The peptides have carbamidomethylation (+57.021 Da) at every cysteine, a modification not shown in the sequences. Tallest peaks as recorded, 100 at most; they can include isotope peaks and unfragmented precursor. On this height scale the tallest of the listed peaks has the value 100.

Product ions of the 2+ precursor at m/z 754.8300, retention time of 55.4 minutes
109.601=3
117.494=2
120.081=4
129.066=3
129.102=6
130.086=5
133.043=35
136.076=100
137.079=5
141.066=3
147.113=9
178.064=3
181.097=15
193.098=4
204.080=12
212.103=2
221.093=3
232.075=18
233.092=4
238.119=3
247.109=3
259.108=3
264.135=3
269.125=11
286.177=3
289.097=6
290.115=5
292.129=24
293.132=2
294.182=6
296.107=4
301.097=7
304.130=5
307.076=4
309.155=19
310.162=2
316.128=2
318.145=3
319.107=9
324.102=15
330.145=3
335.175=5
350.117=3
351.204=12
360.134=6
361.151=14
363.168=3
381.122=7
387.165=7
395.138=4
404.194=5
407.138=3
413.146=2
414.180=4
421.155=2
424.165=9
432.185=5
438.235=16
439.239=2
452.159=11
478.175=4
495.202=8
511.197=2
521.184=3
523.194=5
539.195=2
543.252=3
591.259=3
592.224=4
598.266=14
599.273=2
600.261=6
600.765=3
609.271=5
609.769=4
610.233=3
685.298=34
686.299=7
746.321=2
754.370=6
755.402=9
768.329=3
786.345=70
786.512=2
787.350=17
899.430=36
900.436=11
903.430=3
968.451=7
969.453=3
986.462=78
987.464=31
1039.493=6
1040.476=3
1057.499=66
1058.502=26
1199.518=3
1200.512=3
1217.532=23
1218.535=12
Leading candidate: AGYCASLTSCSGFK
Posterior probability: 0.99
Modifications: only the fixed ones; Molecular formula: C63H97N17O22S2; Monoisotopic mass: 1507.6436 Da; Error: +1.3 ppm; Specificity: one end was not made by the enzyme; Order not fixed by the main ion series: A1-G2
Matched peaks: 147.113 y1, 294.182 y2, 351.204 y3, 438.235 y4, 598.266 y5, 685.298 y6, 786.345 y7, 899.430 y8, 986.462 y9, 1057.499 y10, 1217.532 y11, 609.271 y11++, 129.066 b2, 292.129 b3, 452.159 b4, 523.194 b5, 610.233 b6, 129.102 y1-H2O, 130.086 y1-NH3, 768.329 y7-H2O, 968.451 y9-H2O, 1039.493 y10-H2O, 1040.476 y10-NH3, 1199.518 y11-H2O, 1200.512 y11-NH3, 600.261 y11-H2O++, 592.224 b6-H2O, 264.135 a3, 424.165 a4, 495.202 a5, 746.321 prec-NH3++, 193.098 internal GY-CO, 204.080 internal CA-CO, 221.093 internal GY, 232.075 internal CA, 296.107 internal YC-CO, 301.097 internal CAS-H2O, 319.107 internal CAS, 324.102 internal YC, 381.122 internal GYC, 395.138 internal YCA, 120.081 immonium F, 133.043 immonium C(cam), 136.076 immonium Y, 137.079 immonium Y M+1, 293.132 b3 M+1, 439.239 y4 M+1, 599.273 y5 M+1, 600.765 y11-H2O++ M+1, 609.769 y11++ M+1, 686.299 y6 M+1, 787.350 y7 M+1, 900.436 y8 M+1, 969.453 y9-H2O M+1, 987.464 y9 M+1, 1058.502 y10 M+1, 1218.535 y11 M+1

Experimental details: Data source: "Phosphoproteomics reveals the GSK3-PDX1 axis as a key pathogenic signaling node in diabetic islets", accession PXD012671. The study's record names Homo sapiens and Mus musculus. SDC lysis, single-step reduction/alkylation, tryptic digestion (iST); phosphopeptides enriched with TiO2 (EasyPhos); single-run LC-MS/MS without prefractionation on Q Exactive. Recorded for this sample: material: pancreatic islets. The enzyme used for digestion was trypsin. The fragmentation method was HCD, and the measurements were made on Q Exactive.